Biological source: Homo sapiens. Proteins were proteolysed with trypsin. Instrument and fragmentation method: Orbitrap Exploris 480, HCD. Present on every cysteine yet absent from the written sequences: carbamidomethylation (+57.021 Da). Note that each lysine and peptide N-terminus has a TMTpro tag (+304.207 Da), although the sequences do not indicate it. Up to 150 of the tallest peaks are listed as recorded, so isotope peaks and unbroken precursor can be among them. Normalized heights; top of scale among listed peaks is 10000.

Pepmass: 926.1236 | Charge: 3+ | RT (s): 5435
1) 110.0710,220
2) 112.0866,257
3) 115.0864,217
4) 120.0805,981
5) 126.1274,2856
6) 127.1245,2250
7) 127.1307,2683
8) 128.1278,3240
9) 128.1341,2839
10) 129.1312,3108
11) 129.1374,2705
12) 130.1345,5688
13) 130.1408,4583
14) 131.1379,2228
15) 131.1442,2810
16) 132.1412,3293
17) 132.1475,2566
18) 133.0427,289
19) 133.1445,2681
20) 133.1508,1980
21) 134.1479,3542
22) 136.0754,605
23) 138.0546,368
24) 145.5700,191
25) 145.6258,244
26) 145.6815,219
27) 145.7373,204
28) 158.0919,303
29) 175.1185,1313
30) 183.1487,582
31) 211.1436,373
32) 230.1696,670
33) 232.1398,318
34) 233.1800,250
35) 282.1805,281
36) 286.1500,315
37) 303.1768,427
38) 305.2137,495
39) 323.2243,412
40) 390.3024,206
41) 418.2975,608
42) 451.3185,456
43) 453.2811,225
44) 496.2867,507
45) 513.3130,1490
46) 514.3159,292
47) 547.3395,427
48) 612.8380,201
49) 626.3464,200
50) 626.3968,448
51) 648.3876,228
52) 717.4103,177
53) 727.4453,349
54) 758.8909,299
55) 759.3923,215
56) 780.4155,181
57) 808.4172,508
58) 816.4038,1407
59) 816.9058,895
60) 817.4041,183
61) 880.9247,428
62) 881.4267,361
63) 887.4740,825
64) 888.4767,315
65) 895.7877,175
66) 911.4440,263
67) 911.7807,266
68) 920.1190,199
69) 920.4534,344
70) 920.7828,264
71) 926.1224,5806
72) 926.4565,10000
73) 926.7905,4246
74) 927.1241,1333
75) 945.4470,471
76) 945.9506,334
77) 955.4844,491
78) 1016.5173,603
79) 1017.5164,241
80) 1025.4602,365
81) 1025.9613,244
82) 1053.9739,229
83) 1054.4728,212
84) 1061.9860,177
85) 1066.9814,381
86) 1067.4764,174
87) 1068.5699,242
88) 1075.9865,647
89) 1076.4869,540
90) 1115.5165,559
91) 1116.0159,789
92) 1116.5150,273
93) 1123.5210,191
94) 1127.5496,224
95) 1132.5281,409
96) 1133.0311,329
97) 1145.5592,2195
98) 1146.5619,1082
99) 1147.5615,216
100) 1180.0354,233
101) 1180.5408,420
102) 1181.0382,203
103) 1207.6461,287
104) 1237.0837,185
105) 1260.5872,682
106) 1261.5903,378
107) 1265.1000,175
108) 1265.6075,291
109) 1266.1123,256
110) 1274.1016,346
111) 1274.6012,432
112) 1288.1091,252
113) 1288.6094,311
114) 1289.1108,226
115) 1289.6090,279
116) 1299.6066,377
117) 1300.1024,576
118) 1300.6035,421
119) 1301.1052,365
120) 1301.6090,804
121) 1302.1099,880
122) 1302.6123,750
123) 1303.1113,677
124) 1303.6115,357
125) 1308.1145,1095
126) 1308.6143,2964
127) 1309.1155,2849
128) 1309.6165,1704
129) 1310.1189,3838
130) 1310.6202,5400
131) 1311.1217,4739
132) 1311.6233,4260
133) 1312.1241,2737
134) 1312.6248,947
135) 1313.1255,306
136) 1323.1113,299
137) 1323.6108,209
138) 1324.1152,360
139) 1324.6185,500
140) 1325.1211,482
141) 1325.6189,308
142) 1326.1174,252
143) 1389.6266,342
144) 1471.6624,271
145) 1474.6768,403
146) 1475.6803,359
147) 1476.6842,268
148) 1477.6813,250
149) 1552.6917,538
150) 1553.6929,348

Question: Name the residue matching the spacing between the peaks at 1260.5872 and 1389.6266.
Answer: The residue matching the gap of 129.0394 is glutamate (E), residue mass 129.0426.

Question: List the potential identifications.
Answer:
1) LETCFLRYEDEECTLPIAGR (99%)

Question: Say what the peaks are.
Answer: 112.0866 -> imm R-NH3, 120.0805 -> imm F, 126.1274 -> tag reporter, 127.1245 -> tag reporter, 127.1307 -> tag reporter, 128.1278 -> tag reporter, 128.1341 -> tag reporter, 129.1312 -> tag reporter, 129.1374 -> tag reporter, 130.1345 -> tag reporter, 130.1408 -> tag reporter, 131.1379 -> tag reporter, 131.1442 -> tag reporter, 132.1412 -> tag reporter, 132.1475 -> tag reporter, 133.0427 -> imm C(cam), 133.1445 -> tag reporter, 133.1508 -> tag reporter, 134.1479 -> tag reporter, 136.0754 -> imm Y, 158.0919 -> y1-NH3, 175.1185 -> y1, 183.1487 -> internal-LP-CO, 211.1436 -> internal-LP, 232.1398 -> y2, 282.1805 -> internal-PIA, 286.1500 -> y3-NH3, 303.1768 -> y3, 305.2137 -> cleaved tag, 390.3024 -> a1, 418.2975 -> b1, 496.2867 -> y5-NH3, 513.3130 -> y5, 514.3159 -> y5 isotope, 547.3395 -> b2, 612.8380 -> b7++, 626.3968 -> y6, 648.3876 -> b3, 727.4453 -> y7, 758.8909 -> b9++, 759.3923 -> b9++ isotope, 808.4172 -> b4, 816.4038 -> b10++, 816.9058 -> b10++ isotope, 817.4041 -> b10++ 2nd isotope, 880.9247 -> b11++, 881.4267 -> b11++ isotope, 887.4740 -> y8, 888.4767 -> y8 isotope, 911.4440 -> y15++, 920.1190 -> precursor-H2O+++, 920.4534 -> precursor-H2O+++ isotope, 920.7828 -> precursor-H2O+++ 2nd isotope, 926.1224 -> precursor+++, 926.4565 -> precursor+++ isotope, 926.7905 -> precursor+++ 2nd isotope, 927.1241 -> precursor+++ 3rd isotope, 945.4470 -> b12++, 945.9506 -> b12++ isotope, 955.4844 -> b5, 1016.5173 -> y9, 1017.5164 -> y9 isotope, 1025.4602 -> b13++, 1025.9613 -> b13++ isotope, 1066.9814 -> b14-H2O++, 1067.4764 -> b14-H2O++ isotope, 1068.5699 -> b6, 1075.9865 -> b14++, 1076.4869 -> b14++ isotope, 1115.5165 -> y18++, 1116.0159 -> y18++ isotope, 1116.5150 -> y18++ 2nd isotope, 1123.5210 -> b15-H2O++, 1127.5496 -> y10-H2O, 1132.5281 -> b15++, 1133.0311 -> b15++ isotope, 1145.5592 -> y10, 1146.5619 -> y10 isotope, 1147.5615 -> y10 2nd isotope, 1180.0354 -> y19++, 1180.5408 -> y19++ isotope, 1181.0382 -> y19++ 2nd isotope, 1207.6461 -> b7-NH3, 1260.5872 -> y11, 1261.5903 -> y11 isotope, 1389.6266 -> y12, 1552.6917 -> y13, 1553.6929 -> y13 isotope

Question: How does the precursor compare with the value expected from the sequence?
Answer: The expected m/z is 926.1250, making the error -1.5 ppm.

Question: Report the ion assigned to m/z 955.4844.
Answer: m/z 955.4844 is labelled b5, which refers to the first 5 residues (LETCF), charge 1+.

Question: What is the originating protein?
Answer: Fibrillin-1 (FBN1, P35555), residues 955 to 974.

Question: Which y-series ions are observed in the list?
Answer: y1, y2, y3, y5, y6, y7, y8, y9, y10, y11, y12, y13, y15, y18 and y19.